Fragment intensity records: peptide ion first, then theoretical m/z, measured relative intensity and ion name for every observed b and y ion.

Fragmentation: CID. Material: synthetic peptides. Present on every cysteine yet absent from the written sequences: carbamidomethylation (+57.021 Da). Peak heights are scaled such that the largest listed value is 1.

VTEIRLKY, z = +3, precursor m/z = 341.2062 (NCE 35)
1) 182.081=0.02 y1+
2) 201.123=0.05 b2+
3) 330.166=0.01 b3+
4) 346.726=0.10 y5++
5) 411.248=0.46 y6++
6) 461.771=1.00 y7++

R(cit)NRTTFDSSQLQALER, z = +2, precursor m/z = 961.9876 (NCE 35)
1) 488.283=0.02 y4+
2) 516.278=0.02 y9++
3) 616.341=0.03 y5+
4) 630.332=0.01 b5+
5) 718.350=0.01 b12++
6) 729.425=0.02 y6+
7) 753.868=0.01 b13++
8) 777.400=0.02 b6+
9) 826.424=0.29 y14++
10) 857.484=0.02 y7+
11) 874.932=0.41 b15++
12) 883.445=0.59 y15++
13) 892.427=0.52 b7+
14) 944.516=0.21 y8+
15) 1031.548=1.00 y9+
16) 1146.575=0.04 y10+
17) 1293.643=0.02 y11+
18) 1307.634=0.01 b11+
19) 1394.691=0.03 y12+
20) 1435.692=0.01 b12+
21) 1495.739=0.03 y13+
22) 1619.814=0.03 b14+
23) 1748.856=0.04 b15+

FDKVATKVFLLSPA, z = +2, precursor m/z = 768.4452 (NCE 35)
1) 274.140=0.23 y3+
2) 387.224=0.02 y4+
3) 391.198=0.05 b3+
4) 488.297=0.02 y9++
5) 490.266=0.17 b4+
6) 500.308=0.05 y5+
7) 561.303=0.15 b5+
8) 573.350=0.02 y11++
9) 575.337=0.05 b10++
10) 631.879=0.47 b11++
11) 637.398=0.14 y12++
12) 647.376=0.08 y6+
13) 662.351=0.14 b6+
14) 675.395=0.88 b12++
15) 694.911=0.02 y13++
16) 723.921=0.20 b13++
17) 746.445=0.10 y7+
18) 790.446=0.09 b7+
19) 874.540=0.09 y8+
20) 889.514=0.20 b8+
21) 975.587=0.15 y9+
22) 1036.583=0.20 b9+
23) 1046.625=0.28 y10+
24) 1145.693=0.13 y11+
25) 1149.667=0.22 b10+
26) 1262.751=0.86 b11+
27) 1349.783=1.00 b12+

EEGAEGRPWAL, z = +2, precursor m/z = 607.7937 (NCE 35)
1) 203.139=0.08 y2+
2) 259.092=0.07 b2+
3) 316.114=0.02 b3+
4) 387.151=0.06 b4+
5) 389.218=0.02 y3+
6) 413.688=0.09 b8++
7) 414.722=0.02 y7++
8) 450.240=0.02 y8++
9) 478.751=0.17 y9++
10) 486.271=1.00 y4+
11) 506.728=0.11 b9++
12) 516.194=0.10 b5+
13) 542.246=0.82 b10++
14) 543.272=0.22 y10++
15) 573.215=0.05 b6+
16) 642.372=0.09 y5+
17) 699.394=0.74 y6+
18) 729.316=0.23 b7+
19) 826.369=0.07 b8+
20) 828.436=0.35 y7+
21) 899.473=0.03 y8+
22) 956.495=0.19 y9+
23) 1012.448=0.05 b9+
24) 1083.485=0.02 b10+

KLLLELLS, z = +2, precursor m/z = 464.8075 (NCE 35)
1) 219.134=0.12 y2+
2) 242.186=0.03 b2+
3) 332.218=0.18 y3+
4) 355.270=0.13 b3+
5) 355.744=0.13 b6++
6) 412.286=0.77 b7++
7) 574.345=0.10 y5+
8) 597.397=0.38 b5+
9) 687.429=0.03 y6+
10) 710.481=0.60 b6+
11) 823.565=1.00 b7+

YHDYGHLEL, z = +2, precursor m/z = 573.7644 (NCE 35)
1) 261.145=0.02 y2+
2) 301.130=0.27 b2+
3) 374.229=0.02 y3+
4) 387.154=0.09 b6++
5) 416.156=0.08 b3+
6) 443.696=0.11 b7++
7) 492.233=0.19 y8++
8) 508.217=1.00 b8++
9) 511.287=0.02 y4+
10) 636.241=0.01 b5+
11) 731.372=0.07 y6+
12) 773.300=0.12 b6+
13) 846.399=0.28 y7+
14) 886.384=0.16 b7+
15) 1015.427=0.01 b8+

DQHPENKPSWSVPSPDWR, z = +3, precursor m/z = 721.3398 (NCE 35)
1) 244.093=0.02 b2+
2) 361.198=0.41 y2+
3) 379.185=0.03 y6++
4) 381.152=0.11 b3+
5) 573.278=0.04 y4+
6) 607.247=0.02 b5+
7) 610.278=0.04 b10++
8) 653.794=0.06 b11++
9) 657.317=0.04 y11++
10) 660.310=0.03 y5+
11) 703.328=0.90 b12++
12) 757.363=1.00 y6+
13) 795.371=0.02 b14++
14) 843.897=0.03 b15++
15) 849.385=0.03 b7+
16) 856.431=0.05 y7+
17) 891.434=0.46 y15++
18) 901.411=0.48 b16++
19) 943.463=0.05 y8+
20) 959.963=0.04 y16++
21) 1033.470=0.01 b9+
22) 1313.627=0.02 y11+
23) 1405.650=0.07 b12+

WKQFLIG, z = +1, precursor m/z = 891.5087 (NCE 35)
1) 315.182=0.01 b2+
2) 443.240=0.04 b3+
3) 577.334=0.02 y5+
4) 590.309=0.07 b4+
5) 703.393=0.33 b5+
6) 705.429=0.01 y6+
7) 816.477=1.00 b6+

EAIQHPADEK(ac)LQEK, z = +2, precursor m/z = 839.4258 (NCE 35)
1) 276.155=0.01 y2+
2) 404.214=0.01 y3+
3) 442.230=0.02 b4+
4) 517.298=0.06 y4+
5) 550.285=0.03 y9++
6) 579.289=0.18 b5+
7) 618.815=0.08 y10++
8) 682.844=0.03 y11++
9) 687.404=0.05 y5+
10) 739.386=0.08 y12++
11) 747.378=0.02 b7+
12) 766.373=0.03 b13++
13) 774.904=0.07 y13++
14) 816.446=0.13 y6+
15) 862.405=0.07 b8+
16) 931.473=0.05 y7+
17) 991.448=0.04 b9+
18) 1002.510=0.05 y8+
19) 1099.563=1.00 y9+
20) 1161.553=0.04 b10+
21) 1236.622=0.20 y10+
22) 1274.638=0.05 b11+
23) 1402.696=0.04 b12+
24) 1531.739=0.03 b13+

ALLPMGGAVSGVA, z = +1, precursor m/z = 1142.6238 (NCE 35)
1) 617.325=0.02 y8+
2) 640.349=0.02 b7+
3) 711.386=0.07 b8+
4) 810.454=0.25 b9+
5) 845.419=0.48 y10+
6) 897.486=0.13 b10+
7) 954.508=0.15 b11+
8) 958.503=0.14 y11+
9) 1053.576=1.00 b12+

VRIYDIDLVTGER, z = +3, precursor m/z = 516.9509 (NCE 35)
1) 175.119=0.03 y1+
2) 185.134=0.01 b3++
3) 231.619=0.02 y4++
4) 281.153=0.08 y5++
5) 304.162=0.04 y2+
6) 324.179=0.01 b5++
7) 337.695=0.07 y6++
8) 361.183=0.55 y3+
9) 380.721=0.05 b6++
10) 395.209=0.06 y7++
11) 438.235=0.15 b7++
12) 451.751=0.02 y8++
13) 462.231=0.92 y4+
14) 494.777=0.49 b8++
15) 509.264=0.01 y9++
16) 532.324=0.03 b4+
17) 544.311=0.59 b9++
18) 561.299=0.40 y5+
19) 590.796=0.02 y10++
20) 594.835=1.00 b10++
21) 623.346=0.04 b11++
22) 647.351=0.08 b5+
23) 674.383=0.12 y6+
24) 687.867=0.04 b12++
25) 760.435=0.08 b6+
26) 789.410=0.04 y7+
27) 875.462=0.19 b7+
28) 988.546=0.17 b8+
29) 1087.615=0.02 b9+

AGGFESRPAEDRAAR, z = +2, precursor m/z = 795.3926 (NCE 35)
1) 317.193=0.08 y3+
2) 473.294=0.21 y4+
3) 564.797=0.12 y10++
4) 588.321=0.08 y5+
5) 705.331=0.08 b7+
6) 708.337=0.54 b14++
7) 717.364=1.00 y6+
8) 731.363=0.04 y13++
9) 788.401=0.04 y7+
10) 1002.464=0.17 b10+
11) 1117.491=0.33 b11+